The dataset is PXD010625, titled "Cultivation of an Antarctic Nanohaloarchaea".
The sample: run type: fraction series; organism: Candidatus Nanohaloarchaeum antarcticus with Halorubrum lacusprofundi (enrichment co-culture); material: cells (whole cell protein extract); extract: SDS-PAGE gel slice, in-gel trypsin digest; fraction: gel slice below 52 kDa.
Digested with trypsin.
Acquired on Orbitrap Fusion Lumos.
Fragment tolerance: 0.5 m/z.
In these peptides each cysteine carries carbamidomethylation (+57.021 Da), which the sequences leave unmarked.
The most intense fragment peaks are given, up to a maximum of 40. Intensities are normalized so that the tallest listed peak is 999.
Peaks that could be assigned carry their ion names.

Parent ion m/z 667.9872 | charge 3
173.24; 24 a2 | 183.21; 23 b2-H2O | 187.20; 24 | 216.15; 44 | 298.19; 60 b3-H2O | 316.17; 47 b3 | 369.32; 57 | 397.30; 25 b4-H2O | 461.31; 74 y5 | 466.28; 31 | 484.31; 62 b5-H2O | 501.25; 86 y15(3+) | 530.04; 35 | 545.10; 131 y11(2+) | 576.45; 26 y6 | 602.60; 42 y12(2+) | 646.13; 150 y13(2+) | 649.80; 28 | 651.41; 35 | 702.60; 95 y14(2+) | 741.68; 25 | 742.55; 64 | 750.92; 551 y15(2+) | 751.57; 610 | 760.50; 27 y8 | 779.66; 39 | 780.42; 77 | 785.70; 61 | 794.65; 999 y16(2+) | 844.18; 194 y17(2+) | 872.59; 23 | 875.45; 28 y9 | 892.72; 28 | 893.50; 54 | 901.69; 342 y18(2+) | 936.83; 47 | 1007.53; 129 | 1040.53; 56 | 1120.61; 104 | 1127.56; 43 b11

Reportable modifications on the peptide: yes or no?
The answer is no.

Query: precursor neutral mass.
The neutral mass is 2000.940 Da, from (m/z − 1.00728) × 3.

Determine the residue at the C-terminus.
R (arginine).

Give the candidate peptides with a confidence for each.
EADVSPLSDGRDLADASGAR - high